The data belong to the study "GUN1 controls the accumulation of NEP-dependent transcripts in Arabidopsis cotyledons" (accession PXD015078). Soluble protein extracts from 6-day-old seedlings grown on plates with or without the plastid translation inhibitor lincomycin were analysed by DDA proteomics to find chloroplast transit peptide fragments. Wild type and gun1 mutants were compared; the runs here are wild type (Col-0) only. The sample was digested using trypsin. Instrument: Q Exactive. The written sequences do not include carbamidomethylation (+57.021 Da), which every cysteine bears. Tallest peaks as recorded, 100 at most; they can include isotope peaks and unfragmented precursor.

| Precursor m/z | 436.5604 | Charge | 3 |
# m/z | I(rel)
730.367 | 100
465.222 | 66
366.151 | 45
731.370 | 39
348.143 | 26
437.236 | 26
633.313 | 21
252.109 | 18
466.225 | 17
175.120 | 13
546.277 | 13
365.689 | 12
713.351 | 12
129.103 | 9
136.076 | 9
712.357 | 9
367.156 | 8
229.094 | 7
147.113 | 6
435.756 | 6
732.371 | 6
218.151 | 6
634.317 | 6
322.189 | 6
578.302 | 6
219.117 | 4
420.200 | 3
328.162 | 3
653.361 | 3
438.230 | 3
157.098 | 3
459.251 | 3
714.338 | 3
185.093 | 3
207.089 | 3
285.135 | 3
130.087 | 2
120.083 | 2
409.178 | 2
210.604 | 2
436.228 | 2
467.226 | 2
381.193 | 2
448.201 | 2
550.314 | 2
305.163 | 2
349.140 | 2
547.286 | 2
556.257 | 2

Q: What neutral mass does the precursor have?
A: In daltons, 1306.659, from (m/z − 1.00728) × 3.

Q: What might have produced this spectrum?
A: HNNVIPSSHFR (99%)

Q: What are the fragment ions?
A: y6 (730.367) | b4 (465.222) | b3 (366.151) | y6 isotope (731.370) | b3-H2O (348.143) | y5 (633.313) | b2 (252.109) | b4 isotope (466.225) | y1 (175.120) | y4 (546.277) | y6^2+ (365.689) | y6-NH3 (713.351) | y6-H2O (712.357) | b3 isotope (367.156) | internal NN (229.094) | y6 2nd isotope (732.371) | y5 isotope (634.317) | y2 (322.189) | b5 (578.302) | internal NNV (328.162) | internal PS-CO (157.098) | y3 (459.251) | internal PS (185.093) | internal HF (285.135) | Imm-F (120.083) | b4 2nd isotope (467.226) | b4-NH3 (448.201) | a5 (550.314) | y2-NH3 (305.163) | internal PSSHF (556.257)

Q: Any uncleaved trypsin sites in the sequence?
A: None were missed.

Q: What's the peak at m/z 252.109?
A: mz=252.109; ion=b2; description=the first 2 residues (HN), charge 1+